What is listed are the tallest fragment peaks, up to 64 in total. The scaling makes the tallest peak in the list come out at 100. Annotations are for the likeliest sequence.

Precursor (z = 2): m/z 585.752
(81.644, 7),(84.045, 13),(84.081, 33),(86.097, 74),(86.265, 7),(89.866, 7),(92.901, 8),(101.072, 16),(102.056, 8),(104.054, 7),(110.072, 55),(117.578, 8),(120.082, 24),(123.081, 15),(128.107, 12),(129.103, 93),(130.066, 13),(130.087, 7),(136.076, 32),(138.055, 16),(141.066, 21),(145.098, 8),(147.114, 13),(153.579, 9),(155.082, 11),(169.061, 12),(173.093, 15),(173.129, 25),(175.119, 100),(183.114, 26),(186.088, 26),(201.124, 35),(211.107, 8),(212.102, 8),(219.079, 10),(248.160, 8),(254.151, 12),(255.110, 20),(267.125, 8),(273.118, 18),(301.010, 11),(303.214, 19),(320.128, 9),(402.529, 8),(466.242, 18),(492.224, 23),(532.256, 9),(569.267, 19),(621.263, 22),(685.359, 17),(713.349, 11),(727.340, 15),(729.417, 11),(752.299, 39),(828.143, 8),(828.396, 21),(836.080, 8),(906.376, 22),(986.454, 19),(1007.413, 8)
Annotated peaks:
imm. E-H2O 84.045
imm. E 102.056
imm. M 104.054
a2 173.129
y1 175.119
b2-H2O 183.114
b2 201.124
b3-H2O 254.151
y2-NH3 273.118
int(TAM(ox)) 320.128
y4 492.224
y5 621.263
y6 752.299
y8-CH4SO 906.376
Peptide call: VTAM(ox)MEAMDR (near certain)
Elemental formula: C45H79N13O17S3 | Theoretical neutral mass: 1169.4879 Da | Intensity explained: 31% | Cleavages seen: 5 of 9 | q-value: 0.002 | Species: Nitrospira moscoviensis | Measured neutral mass: 1169.489 Da | Order not shown by the fragments: V1-T2, A3-M4, A7-D9

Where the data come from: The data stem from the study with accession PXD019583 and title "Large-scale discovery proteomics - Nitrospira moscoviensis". The sample was sourced from Nitrospira moscoviensis. Recorded for this sample: strain: M-1; genome: NZ_CP011801.1; material: cells; medium: NOB mineral salts medium with nitrite; setting: membrane bioreactor, steady state; extract: membrane protein fraction (DDM solubilised). Digestion protease: trypsin. Instrument = Q Exactive.